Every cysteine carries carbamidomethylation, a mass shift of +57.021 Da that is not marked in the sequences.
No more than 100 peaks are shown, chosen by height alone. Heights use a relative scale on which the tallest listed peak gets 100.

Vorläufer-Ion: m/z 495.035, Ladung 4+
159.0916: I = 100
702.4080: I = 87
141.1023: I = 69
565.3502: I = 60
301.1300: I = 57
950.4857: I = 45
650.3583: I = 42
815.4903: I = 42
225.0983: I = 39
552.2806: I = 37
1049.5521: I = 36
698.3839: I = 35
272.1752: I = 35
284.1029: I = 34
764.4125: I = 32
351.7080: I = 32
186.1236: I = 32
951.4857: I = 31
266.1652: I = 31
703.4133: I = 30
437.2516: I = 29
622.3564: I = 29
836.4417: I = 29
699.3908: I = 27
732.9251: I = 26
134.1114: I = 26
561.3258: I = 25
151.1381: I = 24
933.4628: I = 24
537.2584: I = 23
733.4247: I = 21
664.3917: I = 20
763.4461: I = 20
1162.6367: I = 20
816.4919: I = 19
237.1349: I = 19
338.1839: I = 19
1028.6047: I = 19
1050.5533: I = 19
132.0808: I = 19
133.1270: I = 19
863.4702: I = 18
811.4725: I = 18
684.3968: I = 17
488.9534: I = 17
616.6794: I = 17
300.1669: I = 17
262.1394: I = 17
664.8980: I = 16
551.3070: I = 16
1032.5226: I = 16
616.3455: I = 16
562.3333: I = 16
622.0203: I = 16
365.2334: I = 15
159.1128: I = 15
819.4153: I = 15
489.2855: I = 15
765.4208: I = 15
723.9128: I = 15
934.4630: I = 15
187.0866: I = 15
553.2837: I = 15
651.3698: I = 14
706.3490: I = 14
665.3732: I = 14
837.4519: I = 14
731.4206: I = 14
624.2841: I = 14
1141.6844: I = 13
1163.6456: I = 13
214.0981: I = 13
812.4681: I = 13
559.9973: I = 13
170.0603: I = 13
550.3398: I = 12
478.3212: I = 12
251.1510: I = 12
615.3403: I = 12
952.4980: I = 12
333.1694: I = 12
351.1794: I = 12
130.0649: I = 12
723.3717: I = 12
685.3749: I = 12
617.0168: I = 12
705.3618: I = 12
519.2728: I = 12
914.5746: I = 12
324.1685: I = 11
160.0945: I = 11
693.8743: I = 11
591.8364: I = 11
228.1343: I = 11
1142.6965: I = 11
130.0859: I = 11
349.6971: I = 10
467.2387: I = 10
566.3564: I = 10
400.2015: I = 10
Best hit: IWNVHSVLNVLHSLVDK[+4.0251]
Match probability: 99%
Lower-ranked matches: n/a
Mods: a SILAC label on K17
Calculated mass: 1976.1145 Da
Matched intensity: 49%
Source protein: Eukaryotic translation initiation factor 3 subunit L (EIF3L, Q9Y262)
Protein positions: 221-237
Protein's organism: Homo sapiens
Precursor neutral mass: 1976.111 Da
Residues the ladder does not order: N3-V4, S6-V7
Ion assignments: 151.1381 is y1; 266.1652 is y2; 365.2334 is y3; 478.3212 is y4; 565.3502 is y5; 702.4080 is y6; 351.7080 is y6²⁺; 815.4903 is y7; 914.5746 is y8; 1028.6047 is y9; 1141.6844 is y10; 664.3917 is y12²⁺; 732.9251 is y13²⁺; 488.9534 is y13³⁺; 559.9973 is y15³⁺; 622.0203 is y16³⁺; 300.1669 is b2; 836.4417 is b7; 1162.6367 is b10; 133.1270 is y1-H2O; 134.1114 is y1-NH3; 684.3968 is y6-H2O; 685.3749 is y6-NH3; 723.9128 is y13-H2O²⁺; 819.4153 is b7-NH3; 698.3839 is b12-NH3²⁺; 272.1752 is a2; 324.1685 is int. VHS; 338.1839 is int. LHS; 351.1794 is int. NVH; 400.2015 is int. WNV; 437.2516 is int. HSVL; 537.2584 is int. WNVH; 159.0916 is immonium W; 160.0945 is immonium W isotope; 489.2855 is y13³⁺ isotope; 566.3564 is y5 isotope; 622.3564 is y16³⁺ isotope; 664.8980 is y12²⁺ isotope; 703.4133 is y6 isotope; 733.4247 is y13²⁺ isotope; 816.4919 is y7 isotope; 837.4519 is b7 isotope; 1142.6965 is y10 isotope; 1163.6456 is b10 isotope

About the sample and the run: The analysed material came from Homo sapiens. Triplex SILAC HEK293T, PP7-tagged RNA baits captured with PCP-3xFLAG on M2 FLAG beads; on-bead DTT reduction and trypsin digestion; 50 cm PepMap C18 nano-LC, 180 min gradient; Orbitrap Fusion. The sample: strain: HEK293T; material: cells; extract: FLAG pull-down of PP7-tagged RNA. Proteolysis: trypsin. Instrument and fragmentation method: Orbitrap Fusion, HCD.